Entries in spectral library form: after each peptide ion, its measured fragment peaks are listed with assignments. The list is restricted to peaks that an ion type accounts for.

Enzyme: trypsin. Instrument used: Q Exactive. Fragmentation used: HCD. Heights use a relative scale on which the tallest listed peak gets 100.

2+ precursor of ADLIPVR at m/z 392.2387
<peaks>
70.066   8 (P immonium)
72.081   7 (V immonium)
86.097   100 (L/I immonium)
159.076   13 (a2)
169.132   1 (internal PV-CO)
175.118   23 (y1)
187.071   14 (b2)
197.128   3 (internal PV)
199.180   13 (internal LI-CO)
201.122   3 (internal DL-CO)
227.175   4 (internal LI)
229.117   3 (internal DL)
272.159   5 (a3)
274.186   9 (y2)
300.154   28 (b3)
353.228   3 (y3-H2O)
354.210   6 (y3-NH3)
371.238   96 (y3)
484.322   23 (y4)
597.404   19 (y5)
712.427   2 (y6)
</peaks>
Reliability: 0.99